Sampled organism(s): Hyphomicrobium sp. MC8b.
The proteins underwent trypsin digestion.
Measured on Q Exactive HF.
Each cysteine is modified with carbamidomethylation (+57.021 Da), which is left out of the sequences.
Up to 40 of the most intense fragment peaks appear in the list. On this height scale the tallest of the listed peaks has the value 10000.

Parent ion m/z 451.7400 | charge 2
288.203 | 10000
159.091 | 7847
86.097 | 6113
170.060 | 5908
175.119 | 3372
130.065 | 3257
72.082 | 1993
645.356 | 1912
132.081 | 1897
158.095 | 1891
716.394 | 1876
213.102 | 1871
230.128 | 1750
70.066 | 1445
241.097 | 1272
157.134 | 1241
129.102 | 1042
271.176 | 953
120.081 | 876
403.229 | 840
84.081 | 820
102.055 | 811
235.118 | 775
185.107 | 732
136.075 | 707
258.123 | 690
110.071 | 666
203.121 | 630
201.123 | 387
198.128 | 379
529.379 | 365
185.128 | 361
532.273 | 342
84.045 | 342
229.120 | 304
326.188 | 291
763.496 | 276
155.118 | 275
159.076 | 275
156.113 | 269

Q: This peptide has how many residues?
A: Residue count: 7.

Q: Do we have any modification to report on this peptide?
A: No modifications to list.

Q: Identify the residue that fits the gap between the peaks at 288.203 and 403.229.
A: The separation is 115.026, consistent with aspartate (D) at residue mass 115.027.

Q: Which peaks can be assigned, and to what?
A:
175.119	y1
288.203	y2
403.229	y3
532.273	y4
645.356	y5
716.394	y6
258.123	b2
271.176	y2-NH3
230.128	a2
157.134	AL-CO internal
185.128	AL internal
201.123	DL-CO internal
229.120	DL internal
84.045	imm(E-H2O)
86.097	imm(L/I)
102.055	imm(E)
159.091	imm(W)

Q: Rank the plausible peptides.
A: WALEDLR (99%)

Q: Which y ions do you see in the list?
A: y1, y2, y3, y4, y5 and y6.

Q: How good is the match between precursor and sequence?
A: The theoretical m/z is 451.7402, which gives an error of -0.4 ppm.

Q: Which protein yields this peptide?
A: Methylthioribose-1-phosphate isomerase (mtnA, A0A1I7MYN7, Hyphomicrobium facile), residues 98 to 104.

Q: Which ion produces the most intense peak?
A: The peak at m/z 288.203 is assigned to y2, which represents the last 2 residues (LR), charge 1+.